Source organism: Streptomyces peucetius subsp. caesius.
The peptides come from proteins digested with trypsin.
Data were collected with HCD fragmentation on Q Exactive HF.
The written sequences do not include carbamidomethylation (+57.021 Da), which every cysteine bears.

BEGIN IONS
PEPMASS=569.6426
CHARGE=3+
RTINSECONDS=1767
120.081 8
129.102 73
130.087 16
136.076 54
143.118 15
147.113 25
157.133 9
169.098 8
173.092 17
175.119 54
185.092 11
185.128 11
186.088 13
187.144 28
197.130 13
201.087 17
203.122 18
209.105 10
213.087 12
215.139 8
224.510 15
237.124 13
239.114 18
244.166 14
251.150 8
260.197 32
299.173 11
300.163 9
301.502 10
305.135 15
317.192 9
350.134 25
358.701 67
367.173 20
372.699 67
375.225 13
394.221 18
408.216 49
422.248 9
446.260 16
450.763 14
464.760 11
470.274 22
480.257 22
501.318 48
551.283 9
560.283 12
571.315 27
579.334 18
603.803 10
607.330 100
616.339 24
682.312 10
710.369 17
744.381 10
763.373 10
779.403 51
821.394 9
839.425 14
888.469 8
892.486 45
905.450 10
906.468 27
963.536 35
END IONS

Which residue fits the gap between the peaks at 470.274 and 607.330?
The gap comes to 137.056. The residue that fits is histidine (H), residue mass 137.059.

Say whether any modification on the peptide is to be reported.
No, nothing to report.

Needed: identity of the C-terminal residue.
R, arginine.

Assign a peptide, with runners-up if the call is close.
LRAEHHAIYDAIAAR, probability 0.99

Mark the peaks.
mz,ion
175.119,y1
317.192,y3
501.318,y5
616.339,y6
779.403,y7
892.486,y8
963.536,y9
470.274,b4
607.330,b5
744.381,b6
372.699,b6^2
408.216,b7^2
464.760,b8^2
603.803,b10^2
300.163,y3-NH3
710.369,y13-H2O^2
579.334,a5
157.133,internal AI-CO
173.092,internal AE-CO
185.128,internal AI
201.087,internal AE
350.134,internal YDA
136.076,Y immonium

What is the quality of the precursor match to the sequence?
Expected m/z 569.6410; deviation +2.8 ppm.

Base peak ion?
m/z 607.330 = b5; the first 5 residues (LRAEH), charge 1+.

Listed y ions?
y1, y3, y5, y6, y7, y8 and y9.

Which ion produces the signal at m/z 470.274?
At m/z 470.274 the ion is b4, which denotes the first 4 residues (LRAE), charge 1+.